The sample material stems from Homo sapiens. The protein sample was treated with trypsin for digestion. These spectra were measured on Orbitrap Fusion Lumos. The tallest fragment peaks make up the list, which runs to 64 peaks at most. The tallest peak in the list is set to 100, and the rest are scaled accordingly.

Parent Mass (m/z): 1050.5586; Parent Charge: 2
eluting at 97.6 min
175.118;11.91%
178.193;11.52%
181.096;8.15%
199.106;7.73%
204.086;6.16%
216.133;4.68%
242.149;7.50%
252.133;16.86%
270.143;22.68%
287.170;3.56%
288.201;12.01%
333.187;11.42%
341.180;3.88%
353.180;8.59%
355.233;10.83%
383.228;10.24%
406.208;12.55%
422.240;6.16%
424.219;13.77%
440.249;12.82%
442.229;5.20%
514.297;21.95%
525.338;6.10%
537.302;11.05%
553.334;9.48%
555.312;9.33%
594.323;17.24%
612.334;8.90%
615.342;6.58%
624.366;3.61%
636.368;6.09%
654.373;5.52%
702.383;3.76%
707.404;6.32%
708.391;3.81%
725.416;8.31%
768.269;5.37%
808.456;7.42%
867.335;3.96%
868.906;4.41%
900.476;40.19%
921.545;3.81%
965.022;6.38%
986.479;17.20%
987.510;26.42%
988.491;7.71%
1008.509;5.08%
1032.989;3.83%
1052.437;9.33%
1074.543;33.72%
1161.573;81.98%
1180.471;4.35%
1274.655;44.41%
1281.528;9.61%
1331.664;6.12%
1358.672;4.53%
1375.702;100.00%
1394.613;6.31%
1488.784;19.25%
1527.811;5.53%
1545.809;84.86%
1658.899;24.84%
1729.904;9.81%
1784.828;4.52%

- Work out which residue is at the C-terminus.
  The residue is arginine (R).

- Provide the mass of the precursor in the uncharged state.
  2099.103 Da, i.e. (m/z − 1.00728) × 2.

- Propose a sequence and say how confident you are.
  TAPTALGITLSSSPTSTPELR
Estimated confidence: 95%
Other candidates: none close

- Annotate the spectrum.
    175.118 y1
  288.201 y2
  514.297 y4
  615.342 y5
  702.383 y6
  900.476 y8
  987.510 y9
  1074.543 y10
  1161.573 y11
  1274.655 y12
  1375.702 y13
  1488.784 y14
  1545.809 y15
  1658.899 y16
  270.143 b3
  442.229 b5
  555.312 b6
  612.334 b7
  725.416 b8
  1358.672 y13-17
  1527.811 y15-18
  252.133 b3-18
  353.180 b4-18
  424.219 b5-18
  537.302 b6-18
  594.323 b7-18
  707.404 b8-18
  808.456 b9-18
  921.545 b10-18
  242.149 a3
  181.096 int. PT-18
  199.106 int. PT
  341.180 int. APTA
  355.233 int. ALGI
  383.228 int. PTAL
  440.249 int. PTALG
  553.334 int. PTALGI

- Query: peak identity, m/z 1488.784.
  Peak at m/z 1488.784, assigned y14: the last 14 residues (ITLSSSPTSTPELR), charge 1+.